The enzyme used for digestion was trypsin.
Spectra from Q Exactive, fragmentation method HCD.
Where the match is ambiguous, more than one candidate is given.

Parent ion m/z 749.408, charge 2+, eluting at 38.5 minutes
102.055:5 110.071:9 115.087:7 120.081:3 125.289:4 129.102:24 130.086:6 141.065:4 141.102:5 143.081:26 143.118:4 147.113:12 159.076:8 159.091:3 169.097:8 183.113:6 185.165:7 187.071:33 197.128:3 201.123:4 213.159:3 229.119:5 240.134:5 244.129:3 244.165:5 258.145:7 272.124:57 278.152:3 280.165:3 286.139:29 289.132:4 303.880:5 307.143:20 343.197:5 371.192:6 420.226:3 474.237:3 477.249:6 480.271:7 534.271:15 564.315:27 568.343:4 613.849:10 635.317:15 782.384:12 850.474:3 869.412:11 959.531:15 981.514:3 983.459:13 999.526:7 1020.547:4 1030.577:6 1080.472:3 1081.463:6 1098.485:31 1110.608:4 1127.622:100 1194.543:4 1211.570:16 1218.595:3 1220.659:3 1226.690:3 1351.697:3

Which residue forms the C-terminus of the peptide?
It is lysine (K).

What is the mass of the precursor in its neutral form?
The calculation (m/z − 1.00728) × 2 returns 1496.801 Da.

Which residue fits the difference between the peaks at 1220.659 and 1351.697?
It works out to 131.038, which fits methionine (M) (residue mass 131.040).

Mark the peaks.
| m/z | ion |
|---|---|
| 147.113 | y(1) +K |
| 278.152 | y(2) +M |
| 959.531 | y(8) |
| 480.271 | y(8)^2+ |
| 1030.577 | y(9) +A |
| 1127.622 | y(10) +P |
| 564.315 | y(10)^2+ |
| 1226.690 | y(11) +V |
| 613.849 | y(11)^2+ |
| 143.081 | b(2) +AA |
| 272.124 | b(3) +E |
| 371.192 | b(4) +V |
| 1020.547 | b(10) |
| 1220.659 | b(12) +LS |
| 1351.697 | b(13) +M |
| 129.102 | y(1)-H2O |
| 130.086 | y(1)-NH3 |
| 115.087 | a(2) |
| 244.129 | a(3) |
| 343.197 | a(4) |
| 141.102 | PA-CO internal |
| 169.097 | PA internal |
| 183.113 | LS-H2O internal |
| 197.128 | VP internal |
| 201.123 | LS internal |
| 229.119 | EV internal |
| 102.055 | immonium E |

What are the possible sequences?
  AAEVPAPIRDLSMK (0.99)
Likely also present: GEVLDNSFTGGIC[+57.0215]K [z=2] - b(2) 187.071, b(3) 286.139, y(2) 307.143, y(3) 420.226, y(4) 477.249, y(5) 534.271, y(6) 635.317, y(7) 782.384, y(8) 869.412, y(9) 983.459, y(10) 1098.485, y(11) 1211.570